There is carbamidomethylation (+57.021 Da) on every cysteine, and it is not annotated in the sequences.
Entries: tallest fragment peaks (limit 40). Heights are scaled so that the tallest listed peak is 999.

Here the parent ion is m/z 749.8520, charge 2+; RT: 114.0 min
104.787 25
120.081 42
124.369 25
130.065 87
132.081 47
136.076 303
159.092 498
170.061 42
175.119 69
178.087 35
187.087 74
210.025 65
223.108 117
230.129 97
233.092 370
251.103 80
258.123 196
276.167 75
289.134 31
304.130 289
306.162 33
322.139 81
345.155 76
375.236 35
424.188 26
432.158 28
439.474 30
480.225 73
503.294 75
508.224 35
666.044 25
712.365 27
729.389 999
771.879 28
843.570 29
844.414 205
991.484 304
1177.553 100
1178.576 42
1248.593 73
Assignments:
  120.081 immonium F
  136.076 immonium Y
  159.092 immonium W
  175.119 y1
  223.108 a2
  230.129 AW-CO internal
  233.092 b2-H2O
  251.103 b2
  258.123 AW internal
  276.167 y2
  304.130 b3-H2O
  322.139 b3
  345.155 SAW internal
  375.236 y3
  480.225 a4
  503.294 y4
  508.224 b4
  712.365 y6-NH3
  729.389 y6
  844.414 y7
  991.484 y8
  1177.553 y9
  1248.593 y10
Candidates, best first:
1) YSAWFDPEQVTR	0.99
PTMs: none; Elemental formula: C69H95N17O21; Precursor mass error: +0.4 ppm; Intensity explained: 86%; Bond coverage: 9 of 11; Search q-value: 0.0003; Neutral mass: 1497.689 Da; Order not fixed by the main ion series: Y1-S2, P7-E8

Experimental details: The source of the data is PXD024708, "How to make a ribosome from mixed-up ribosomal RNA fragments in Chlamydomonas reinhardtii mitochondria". The biological material was derived from Chlamydomonas reinhardtii. Proteins were subjected to digestion with trypsin. These spectra were measured on Q Exactive.